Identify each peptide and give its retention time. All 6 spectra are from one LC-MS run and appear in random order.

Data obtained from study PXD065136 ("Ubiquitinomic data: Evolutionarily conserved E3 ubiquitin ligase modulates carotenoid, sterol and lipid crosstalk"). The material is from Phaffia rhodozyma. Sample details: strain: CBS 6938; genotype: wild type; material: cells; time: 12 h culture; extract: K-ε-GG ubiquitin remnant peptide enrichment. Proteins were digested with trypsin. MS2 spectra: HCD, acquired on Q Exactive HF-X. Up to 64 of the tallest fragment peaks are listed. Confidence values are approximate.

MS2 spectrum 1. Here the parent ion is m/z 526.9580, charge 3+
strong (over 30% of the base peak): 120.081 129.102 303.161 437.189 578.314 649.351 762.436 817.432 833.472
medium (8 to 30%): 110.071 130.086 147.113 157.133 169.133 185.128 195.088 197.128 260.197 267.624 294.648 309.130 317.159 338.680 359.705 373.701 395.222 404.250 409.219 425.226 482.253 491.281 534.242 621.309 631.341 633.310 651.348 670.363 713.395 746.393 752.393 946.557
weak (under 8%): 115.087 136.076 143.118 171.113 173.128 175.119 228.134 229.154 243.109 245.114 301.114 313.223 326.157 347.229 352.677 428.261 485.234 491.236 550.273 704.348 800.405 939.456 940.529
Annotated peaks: 147.113: y(1) +K | 260.197: y(2) +I | 347.229: y(3) +S | 404.250: y(4) +G | 491.281: y(5) +S | 578.314: y(6) +S | 649.351: y(7) +A | 762.436: y(8) +L | 833.472: y(9) +A | 946.557: y(10) +L | 195.088: b(2) +GH | 309.130: b(3) +N | 437.189: b(4) +Q | 534.242: b(5) +P | 267.624: b(5)^2 | 633.310: b(6) +V | 317.159: b(6)^2 | 746.393: b(7) +L | 373.701: b(7)^2 | 817.432: b(8) +A | 409.219: b(8)^2 | 129.102: y(1)-H2O | 130.086: y(1)-NH3 | 631.341: y(7)-H2O | 800.405: b(8)-NH3 | 157.133: LA-CO internal | 169.133: PV-CO internal | 185.128: LA internal | 197.128: PV internal | 243.109: NQ internal | 110.071: imm. H
Best match: GHNQPVLALASSGSIK
ID confidence: 99%
tR = 57.4 min

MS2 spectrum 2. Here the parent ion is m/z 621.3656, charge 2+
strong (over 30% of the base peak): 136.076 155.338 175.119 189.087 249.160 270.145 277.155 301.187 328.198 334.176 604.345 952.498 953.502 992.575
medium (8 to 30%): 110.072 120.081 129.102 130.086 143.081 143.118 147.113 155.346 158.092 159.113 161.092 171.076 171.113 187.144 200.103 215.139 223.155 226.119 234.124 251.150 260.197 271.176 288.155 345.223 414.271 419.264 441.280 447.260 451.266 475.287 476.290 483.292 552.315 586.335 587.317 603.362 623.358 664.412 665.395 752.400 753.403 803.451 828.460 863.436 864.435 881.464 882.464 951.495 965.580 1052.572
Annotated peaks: 147.113: y(1) +K | 301.187: y(3) +PG | 414.271: y(4) +L | 664.412: y(6) +HL | 965.580: y(9) +TSL | 483.292: y(9)^2 | 277.155: b(2) +LY | 828.460: b(7) | 129.102: y(1)-H2O | 130.086: y(1)-NH3 | 249.160: a(2) | 110.072: imm. H | 136.076: imm. Y
Best match: LYTSLHLLPGK
ID confidence: 99%
tR = 71.8 min

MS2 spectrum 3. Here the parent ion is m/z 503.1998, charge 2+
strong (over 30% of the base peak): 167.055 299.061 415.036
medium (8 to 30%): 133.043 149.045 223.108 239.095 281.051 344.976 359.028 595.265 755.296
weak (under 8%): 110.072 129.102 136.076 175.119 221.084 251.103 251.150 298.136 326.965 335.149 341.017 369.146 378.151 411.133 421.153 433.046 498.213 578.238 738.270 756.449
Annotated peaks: 175.119: y(1) +R | 335.149: y(2) +C[Carbamidomethyl] | 498.213: y(3) +Y | 595.265: y(4) +P | 298.136: y(4)^2 | 755.296: y(5) +C[Carbamidomethyl] | 378.151: y(5)^2 | 251.103: b(2) +SY | 411.133: b(3) +C[Carbamidomethyl] | 578.238: y(4)-NH3 | 738.270: y(5)-NH3 | 223.108: a(2) | 421.153: YC[Carbamidomethyl]P internal | 133.043: imm. C(cam) | 136.076: imm. Y
Best match: SYC[Carbamidomethyl]PYC[Carbamidomethyl]R
ID confidence: 99%
tR = 26.1 min

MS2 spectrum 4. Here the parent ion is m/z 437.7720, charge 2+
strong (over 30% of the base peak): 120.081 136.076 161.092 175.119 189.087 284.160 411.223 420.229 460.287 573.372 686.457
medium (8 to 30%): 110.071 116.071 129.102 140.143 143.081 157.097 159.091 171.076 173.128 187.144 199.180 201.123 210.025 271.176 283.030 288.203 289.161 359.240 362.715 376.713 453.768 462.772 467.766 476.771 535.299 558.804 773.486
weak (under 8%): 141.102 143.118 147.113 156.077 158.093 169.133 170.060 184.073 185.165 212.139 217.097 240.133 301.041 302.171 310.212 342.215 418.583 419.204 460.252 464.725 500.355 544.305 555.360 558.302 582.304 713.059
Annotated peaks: 175.119: y(1) +R | 288.203: y(2) +L | 359.240: y(3) +A | 460.287: y(4) +T | 573.372: y(5) +L | 686.457: y(6) +L | 773.486: y(7) +S | 189.087: b(2) +TS | 302.171: b(3) +L | 158.093: y(1)-NH3 | 271.176: y(2)-NH3 | 342.215: y(3)-NH3 | 555.360: y(5)-H2O | 171.076: b(2)-H2O | 284.160: b(3)-H2O | 161.092: a(2) | 173.128: SL-CO internal | 201.123: SL internal
Best match: TSLLTALR
ID confidence: 99%
tR = 69.6 min

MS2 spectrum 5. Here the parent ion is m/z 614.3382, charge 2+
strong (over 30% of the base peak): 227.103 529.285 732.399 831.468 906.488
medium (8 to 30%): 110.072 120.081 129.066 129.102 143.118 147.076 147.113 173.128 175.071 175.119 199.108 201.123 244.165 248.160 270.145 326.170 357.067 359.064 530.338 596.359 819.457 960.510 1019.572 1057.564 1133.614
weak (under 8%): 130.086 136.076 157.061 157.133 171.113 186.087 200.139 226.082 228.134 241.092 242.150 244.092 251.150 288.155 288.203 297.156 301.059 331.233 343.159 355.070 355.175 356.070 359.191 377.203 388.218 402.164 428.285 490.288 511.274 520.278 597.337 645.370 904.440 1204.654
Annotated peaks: 175.119: y(1) +R | 288.203: y(2) +I | 530.338: y(3) +K[GG] | 645.370: y(4) +D | 732.399: y(5) +S | 831.468: y(6) +V | 960.510: y(7) +E | 1057.564: y(8) +P | 529.285: y(8)^2 | 171.113: b(2) +GL | 520.278: y(8)-H2O^2 | 143.118: a(2) | 326.170: PEV internal
Best match: GLPEVSDK[GG]IR
ID confidence: 99%
tR = 48.9 min

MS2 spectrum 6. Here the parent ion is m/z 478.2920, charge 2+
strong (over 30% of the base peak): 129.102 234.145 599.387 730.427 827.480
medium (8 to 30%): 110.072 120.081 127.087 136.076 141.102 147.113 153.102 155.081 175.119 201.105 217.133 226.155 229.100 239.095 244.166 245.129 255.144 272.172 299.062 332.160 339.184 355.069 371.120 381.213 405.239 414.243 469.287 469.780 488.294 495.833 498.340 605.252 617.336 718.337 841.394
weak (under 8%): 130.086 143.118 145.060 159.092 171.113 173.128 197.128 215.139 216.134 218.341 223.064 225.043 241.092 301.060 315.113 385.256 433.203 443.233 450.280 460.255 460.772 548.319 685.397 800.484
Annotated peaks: 175.119: y(1) +R | 272.172: y(2) +P | 385.256: y(3) +L | 498.340: y(4) +L | 599.387: y(5) +T | 730.427: y(6) +M | 827.480: y(7) +P | 414.243: y(7)^2 | 226.155: b(2) +KP | 255.144: y(2)-NH3 | 405.239: y(7)-H2O^2 | 339.184: b(3)-H2O | 469.287: parent-H2O^2 | 469.780: parent-NH3^2 | 443.233: PMTL internal
Best match: KPMTLLPR
ID confidence: 99%
tR = 38.5 min